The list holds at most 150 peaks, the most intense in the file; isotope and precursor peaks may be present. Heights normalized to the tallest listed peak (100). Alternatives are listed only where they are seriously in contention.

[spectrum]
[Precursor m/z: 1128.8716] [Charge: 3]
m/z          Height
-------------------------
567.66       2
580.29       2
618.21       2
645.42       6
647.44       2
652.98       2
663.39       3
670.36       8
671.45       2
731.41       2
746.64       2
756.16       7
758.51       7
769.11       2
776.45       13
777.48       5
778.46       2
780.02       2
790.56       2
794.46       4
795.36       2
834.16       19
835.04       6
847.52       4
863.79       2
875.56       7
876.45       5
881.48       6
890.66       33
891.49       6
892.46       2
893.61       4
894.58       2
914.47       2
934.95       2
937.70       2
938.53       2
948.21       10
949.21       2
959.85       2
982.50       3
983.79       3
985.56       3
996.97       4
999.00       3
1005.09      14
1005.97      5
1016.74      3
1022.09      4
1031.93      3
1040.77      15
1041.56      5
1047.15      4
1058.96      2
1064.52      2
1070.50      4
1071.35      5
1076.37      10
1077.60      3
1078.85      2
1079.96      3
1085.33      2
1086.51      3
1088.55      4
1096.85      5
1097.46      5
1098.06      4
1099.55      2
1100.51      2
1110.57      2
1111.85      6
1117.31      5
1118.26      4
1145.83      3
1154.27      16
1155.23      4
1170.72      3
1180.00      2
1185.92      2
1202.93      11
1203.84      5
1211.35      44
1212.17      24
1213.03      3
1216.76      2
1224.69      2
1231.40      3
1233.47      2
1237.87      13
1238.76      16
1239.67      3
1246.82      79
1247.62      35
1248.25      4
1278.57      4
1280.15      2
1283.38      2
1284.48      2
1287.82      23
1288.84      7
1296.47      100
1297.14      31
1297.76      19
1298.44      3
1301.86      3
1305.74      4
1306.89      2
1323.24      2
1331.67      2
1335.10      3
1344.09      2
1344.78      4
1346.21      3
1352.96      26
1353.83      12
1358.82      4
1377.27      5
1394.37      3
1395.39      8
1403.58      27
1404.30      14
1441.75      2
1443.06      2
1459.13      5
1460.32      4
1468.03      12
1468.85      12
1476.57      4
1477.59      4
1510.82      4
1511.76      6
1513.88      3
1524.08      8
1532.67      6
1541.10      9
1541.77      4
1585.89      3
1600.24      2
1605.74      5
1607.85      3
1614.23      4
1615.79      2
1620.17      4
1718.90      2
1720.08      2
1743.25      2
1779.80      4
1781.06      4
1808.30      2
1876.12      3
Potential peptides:
1. SAYEETIVANNLANDLRPNEANAEDHVESAK: uncertain, 50%
2. SAYEETIVANNLANDIRPNEANAEDHVESAK: uncertain, 50%
The sequence fits with Ile and with Leu.
Precursor neutral mass: 3383.593 Da
Peak identities, assuming the first:
y6 670.36
y8 +ED 914.47
y9 +A 985.56
y10 +N 1099.55
y14 1510.82
y15^2 +R 834.16
y16 +L 1779.80
y16^2 890.66
y17^2 +D 948.21
y18^2 +N 1005.09
y19^2 +A 1040.77
y21^2 +NL 1154.27
y22^2 +N 1211.35
y23^2 +A 1246.82
y24^2 +V 1296.47
y25^2 +I 1352.96
y26^2 +T 1403.58
y27^2 +E 1468.03
y29^3 +YE 1076.37
b12 1305.74
b15 +AND 1605.74
b16 +L 1718.90
b28^2 1541.10
y23-18^2 1237.87
b7-18 776.45
y6 isotope 671.45
b7-18 isotope 777.48
b12 isotope 1306.89
b16 isotope 1720.08

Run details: The study covers Bathymodiolus thermophilus and Bathymodiolus azoricus. Recorded for this sample: material: gill tissue. Enzyme used for proteolysis: trypsin. Fragment m/z values are accurate only to about 0.5.